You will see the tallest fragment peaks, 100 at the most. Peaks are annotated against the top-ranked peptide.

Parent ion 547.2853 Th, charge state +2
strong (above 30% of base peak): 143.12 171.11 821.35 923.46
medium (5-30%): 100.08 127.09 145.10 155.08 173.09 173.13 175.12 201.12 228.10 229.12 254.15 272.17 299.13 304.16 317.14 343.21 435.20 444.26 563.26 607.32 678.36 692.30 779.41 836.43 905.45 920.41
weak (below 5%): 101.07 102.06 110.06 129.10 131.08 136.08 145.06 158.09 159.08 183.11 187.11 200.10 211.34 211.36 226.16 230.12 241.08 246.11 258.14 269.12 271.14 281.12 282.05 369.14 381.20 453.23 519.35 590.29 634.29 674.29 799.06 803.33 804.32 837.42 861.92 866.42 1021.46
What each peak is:
m/z 175.12: y1
m/z 272.17: y2
m/z 343.21: y3
m/z 444.26: y4
m/z 607.32: y5
m/z 304.16: y5(2+)
m/z 678.36: y6
m/z 779.41: y7
m/z 836.43: y8
m/z 923.46: y9
m/z 171.11: b2
m/z 258.14: b3
m/z 158.09: y1-NH3
m/z 381.20: y7-H2O(2+)
m/z 905.45: y9-H2O
m/z 453.23: y9-H2O(2+)
m/z 143.12: a2
m/z 131.08: int(GT-CO)
m/z 145.06: int(SG)
m/z 145.10: int(TA-CO)
m/z 155.08: int(TA-H2O)
m/z 159.08: int(GT)
m/z 173.09: int(TA)
m/z 187.11: int(VS)
m/z 228.10: int(SGT-H2O)
m/z 246.11: int(SGT)
m/z 317.14: int(SGTA)
m/z 136.08: immonium Y
Top candidate: AVSGTAYTAPR (confidence 0.99)
Molecular formula: C47H76N14O16 | Error: -0.3 ppm | Explained intensity: 61% | Backbone bonds with an ion: 9 of 10 | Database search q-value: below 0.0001 | Observed mass: 1092.556 Da

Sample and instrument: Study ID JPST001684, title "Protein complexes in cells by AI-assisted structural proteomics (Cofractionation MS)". Sample: Bacillus subtilis subsp. subtilis str. 168. Recorded for this sample: strain: 168. The peptides come from proteins digested with trypsin. MS instrument: Q Exactive.